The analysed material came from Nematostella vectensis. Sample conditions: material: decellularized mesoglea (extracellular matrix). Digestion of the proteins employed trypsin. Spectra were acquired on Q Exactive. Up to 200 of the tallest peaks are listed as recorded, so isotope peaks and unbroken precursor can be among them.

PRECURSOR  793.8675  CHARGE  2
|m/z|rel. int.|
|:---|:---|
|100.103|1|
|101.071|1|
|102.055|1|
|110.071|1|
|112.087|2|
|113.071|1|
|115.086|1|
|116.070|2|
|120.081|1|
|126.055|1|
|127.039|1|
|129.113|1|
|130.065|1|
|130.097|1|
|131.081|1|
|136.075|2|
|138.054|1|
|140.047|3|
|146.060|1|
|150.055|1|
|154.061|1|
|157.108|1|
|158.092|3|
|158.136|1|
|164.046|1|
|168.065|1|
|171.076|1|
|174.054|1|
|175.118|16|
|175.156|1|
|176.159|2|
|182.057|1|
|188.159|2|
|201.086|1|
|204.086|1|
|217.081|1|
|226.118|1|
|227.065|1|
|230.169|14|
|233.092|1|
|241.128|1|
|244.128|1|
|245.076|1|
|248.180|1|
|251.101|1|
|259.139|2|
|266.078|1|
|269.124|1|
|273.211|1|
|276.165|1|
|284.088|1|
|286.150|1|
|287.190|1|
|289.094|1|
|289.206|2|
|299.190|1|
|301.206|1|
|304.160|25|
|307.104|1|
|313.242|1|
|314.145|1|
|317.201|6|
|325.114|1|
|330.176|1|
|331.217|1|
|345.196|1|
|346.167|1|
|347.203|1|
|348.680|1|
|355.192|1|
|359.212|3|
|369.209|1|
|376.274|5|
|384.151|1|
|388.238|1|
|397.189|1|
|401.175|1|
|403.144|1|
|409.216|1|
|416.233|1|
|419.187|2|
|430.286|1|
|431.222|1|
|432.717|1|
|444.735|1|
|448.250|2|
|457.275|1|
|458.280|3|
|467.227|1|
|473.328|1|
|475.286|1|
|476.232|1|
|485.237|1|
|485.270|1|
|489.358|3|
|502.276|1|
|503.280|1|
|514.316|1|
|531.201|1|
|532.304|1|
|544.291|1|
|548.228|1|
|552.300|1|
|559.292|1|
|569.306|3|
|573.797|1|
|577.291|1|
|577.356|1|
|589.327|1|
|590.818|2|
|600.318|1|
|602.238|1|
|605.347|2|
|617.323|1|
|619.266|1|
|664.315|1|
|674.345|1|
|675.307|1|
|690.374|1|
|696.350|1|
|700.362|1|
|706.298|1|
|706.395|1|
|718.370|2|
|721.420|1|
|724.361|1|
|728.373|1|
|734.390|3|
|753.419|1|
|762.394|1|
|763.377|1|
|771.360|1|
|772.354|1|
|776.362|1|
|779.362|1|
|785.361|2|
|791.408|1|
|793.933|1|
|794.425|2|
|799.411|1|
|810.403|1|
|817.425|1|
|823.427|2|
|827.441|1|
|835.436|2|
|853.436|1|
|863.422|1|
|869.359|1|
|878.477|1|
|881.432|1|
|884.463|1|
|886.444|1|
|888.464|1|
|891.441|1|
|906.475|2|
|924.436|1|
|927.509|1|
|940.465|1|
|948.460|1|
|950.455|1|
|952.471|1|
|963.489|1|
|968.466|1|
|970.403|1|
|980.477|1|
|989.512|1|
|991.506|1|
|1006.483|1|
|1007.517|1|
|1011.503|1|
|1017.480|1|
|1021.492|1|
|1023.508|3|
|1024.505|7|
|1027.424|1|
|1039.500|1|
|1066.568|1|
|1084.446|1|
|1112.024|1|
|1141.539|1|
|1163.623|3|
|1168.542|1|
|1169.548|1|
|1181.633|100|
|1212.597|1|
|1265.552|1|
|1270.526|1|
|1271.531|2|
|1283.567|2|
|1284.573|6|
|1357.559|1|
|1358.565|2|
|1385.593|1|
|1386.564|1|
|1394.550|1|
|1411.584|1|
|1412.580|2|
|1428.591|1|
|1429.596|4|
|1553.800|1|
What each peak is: 304.160 y2 | 175.118 y1 | 230.169 tag ion | 317.201 b1 | 158.092 y1-17 | 136.075 immonium Y | 289.206 a1 | 112.087 immonium R-17 | 718.370 b5 | 1283.567 b10 | 419.187 y3 | 475.286 a2 | 503.280 b2 | 617.323 b4 | 286.150 y2-18 | 102.055 immonium E | 881.432 b6 | 1084.446 y10 | 968.466 b7 | 1270.526 y11 | 1039.500 b8 | 690.374 a5 | 706.298 y6 | 1168.542 b9 | 157.108 y1-18 | 853.436 a6 | 1265.552 b10-18 | 1027.424 y9 | 869.359 y7 | 548.228 y4 | 485.270 b2-18 | 950.455 b7-18 | 700.362 b5-18 | 863.422 b6-18 | 940.465 a7 | 1011.503 a8 | 619.266 y5 | 129.113 immonium R | 970.403 y8 | 403.144 int(SAED) | 532.304 a3 | 401.175 y3-18 | 602.238 y5-17 | 589.327 a4 | 1021.492 b8-18 | 531.201 y4-17
Candidates:
1. (tmt)-SWGGTYSAEDER, 0.99
Modified residues: a TMT 6/10/11-plex tag on the N-terminus
Formula: C65[13C]4H100N17[15N]O25
Error: -0.4 ppm
Matched intensity: 30%
Bond coverage: 11 of 11
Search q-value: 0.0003
Protein's organism: Nematostella vectensis
Neutral mass: 1585.720 Da
Residues whose order the peaks leave open: none